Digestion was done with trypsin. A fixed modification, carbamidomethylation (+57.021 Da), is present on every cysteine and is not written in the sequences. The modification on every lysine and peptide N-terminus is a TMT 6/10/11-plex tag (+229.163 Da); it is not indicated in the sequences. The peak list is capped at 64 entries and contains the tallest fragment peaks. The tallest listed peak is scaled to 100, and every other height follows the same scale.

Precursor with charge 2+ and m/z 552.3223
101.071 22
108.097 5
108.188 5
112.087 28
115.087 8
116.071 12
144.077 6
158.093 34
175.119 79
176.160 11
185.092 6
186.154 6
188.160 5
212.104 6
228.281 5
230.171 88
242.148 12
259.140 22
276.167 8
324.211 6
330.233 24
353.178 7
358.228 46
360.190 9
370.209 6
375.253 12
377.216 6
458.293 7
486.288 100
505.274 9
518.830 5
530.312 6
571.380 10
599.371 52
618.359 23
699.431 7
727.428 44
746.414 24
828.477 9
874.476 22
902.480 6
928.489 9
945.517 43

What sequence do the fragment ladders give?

In neutral form, the 2+ precursor at m/z 552.3223 has a mass of 1102.630 Da.

y fragments, read from the C-terminus, starting with one water and one proton (19.018):
y1 175.119: +156.101 = R
y2 276.167: +101.048 = T
y3 377.216: +101.049 = T
y4 505.274: +128.058 = Q
y5 618.359: +113.085 = L/I
y6 746.414: +128.055 = Q
Beyond the last y ion, up to the whole peptide (MH+): 357.22 = Q with the terminal +229.16

From a start of one proton (1.007), the b ions read from the N-terminal end:
b1 358.228: +357.221 = Q with the terminal +229.16
b2 486.288: +128.060 = Q
b3 599.371: +113.083 = L/I
b4 727.428: +128.057 = Q
b5 828.477: +101.049 = T
Taking water and the last b ion from MH+ leaves 257.15 = a gap that could be R + T

The peptide comes out as QQLQTTR, calculated mass 1102.630 Da. Caveat: nothing in these steps tells L from I.

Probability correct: 99%
Matched peaks:
101.071,immonium Q
112.087,immonium R-17
158.093,y1-17
175.119,y1
230.171,cleaved tag
242.148,internal QL
259.140,y2-17
276.167,y2
330.233,a1
358.228,b1
360.190,y3-17
370.209,internal QLQ
377.216,y3
458.293,a2
486.288,b2
505.274,y4
571.380,a3
599.371,b3
618.359,y5
699.431,a4
727.428,b4
746.414,y6
828.477,b5